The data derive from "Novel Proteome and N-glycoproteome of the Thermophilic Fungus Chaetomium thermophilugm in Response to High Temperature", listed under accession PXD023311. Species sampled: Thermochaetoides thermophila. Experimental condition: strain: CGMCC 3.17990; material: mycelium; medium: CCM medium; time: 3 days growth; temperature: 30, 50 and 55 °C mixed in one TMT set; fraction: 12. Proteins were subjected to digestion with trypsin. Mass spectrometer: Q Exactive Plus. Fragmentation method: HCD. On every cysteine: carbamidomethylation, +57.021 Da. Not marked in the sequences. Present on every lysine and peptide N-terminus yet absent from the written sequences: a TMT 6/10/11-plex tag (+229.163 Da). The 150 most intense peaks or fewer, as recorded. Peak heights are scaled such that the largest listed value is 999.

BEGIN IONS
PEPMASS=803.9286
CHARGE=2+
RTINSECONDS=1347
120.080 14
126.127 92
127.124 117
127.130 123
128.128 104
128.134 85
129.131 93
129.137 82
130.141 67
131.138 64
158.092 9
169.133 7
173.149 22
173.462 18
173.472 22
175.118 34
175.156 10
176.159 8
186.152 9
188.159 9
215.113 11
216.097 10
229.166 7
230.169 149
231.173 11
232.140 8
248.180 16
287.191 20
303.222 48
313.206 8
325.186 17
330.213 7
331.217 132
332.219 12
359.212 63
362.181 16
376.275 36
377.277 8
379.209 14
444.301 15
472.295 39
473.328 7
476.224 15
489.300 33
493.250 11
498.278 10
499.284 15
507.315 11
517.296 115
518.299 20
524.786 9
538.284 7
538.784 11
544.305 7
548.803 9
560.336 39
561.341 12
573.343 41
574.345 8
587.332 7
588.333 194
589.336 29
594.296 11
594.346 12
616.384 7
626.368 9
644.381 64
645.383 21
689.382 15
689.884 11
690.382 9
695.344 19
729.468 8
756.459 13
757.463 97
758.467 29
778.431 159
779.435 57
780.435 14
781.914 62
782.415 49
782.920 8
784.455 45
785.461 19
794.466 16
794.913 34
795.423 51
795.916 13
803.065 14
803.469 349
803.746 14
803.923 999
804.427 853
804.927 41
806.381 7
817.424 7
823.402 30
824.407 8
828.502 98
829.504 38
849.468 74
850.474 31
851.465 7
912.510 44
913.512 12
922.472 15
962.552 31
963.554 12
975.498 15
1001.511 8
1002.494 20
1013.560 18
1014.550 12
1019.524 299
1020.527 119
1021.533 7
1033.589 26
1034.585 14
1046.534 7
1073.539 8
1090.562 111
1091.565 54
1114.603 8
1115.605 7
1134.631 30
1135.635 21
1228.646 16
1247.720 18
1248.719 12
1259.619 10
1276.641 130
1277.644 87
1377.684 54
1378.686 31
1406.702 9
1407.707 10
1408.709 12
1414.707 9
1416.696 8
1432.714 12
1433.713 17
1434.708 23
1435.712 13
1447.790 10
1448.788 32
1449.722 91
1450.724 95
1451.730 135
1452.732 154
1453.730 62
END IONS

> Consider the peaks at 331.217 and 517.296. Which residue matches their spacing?
With a residue mass of 186.079, tryptophan (W) matches the gap of 186.079.

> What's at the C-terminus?
R, arginine.

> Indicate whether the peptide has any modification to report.
The answer is no.

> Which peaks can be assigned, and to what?
y1 +R	175.118
y2 +G	232.140
y3 +F	379.209
y4 +N	493.250
y5 +T	594.296
y6 +T	695.344
y7 +Q	823.402
y8 +V	922.472
y9 +P	1019.524
y10 +A	1090.562
y11 +W	1276.641
b1 +T	331.217
b2 +W	517.296
b3 +A	588.333
b5 +PV	784.455
b6 +Q	912.510
b7 +T	1013.560
b8 +T	1114.603
b9 +N	1228.646
y1-NH3	158.092
y2-NH3	215.113
y3-NH3	362.181
y4-NH3	476.224
y7-NH3	806.381
y9-H2O	1001.511
y9-NH3	1002.494
y10-NH3	1073.539
y11-NH3	1259.619
b2-H2O	499.284
a1	303.222
a2	489.300
a3	560.336
a5	756.459
precursor++	803.923
internal TN	216.097
internal PVQ	325.186
Imm-F	120.080
whole tag	230.169
reporter ion	126.127
reporter ion	127.124
reporter ion	127.130
reporter ion	128.128
reporter ion	128.134
reporter ion	129.131
reporter ion	129.137
reporter ion	130.141
reporter ion	131.138
whole tag isotope	231.173
b1 isotope	332.219
b2 isotope	518.299
a3 isotope	561.341
b3 isotope	589.336
b5 isotope	785.461
precursor++ isotope	804.427
precursor++ 2nd isotope	804.927
y7 isotope	824.407
b6 isotope	913.512
y9 isotope	1020.527
y9 2nd isotope	1021.533
y10 isotope	1091.565
b8 isotope	1115.605
y11 isotope	1277.644

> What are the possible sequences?
TWAPVQTTNFGR
Posterior probability: 99%

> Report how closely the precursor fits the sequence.
Compared with the calculated m/z (803.9306), the error amounts to -2.5 ppm.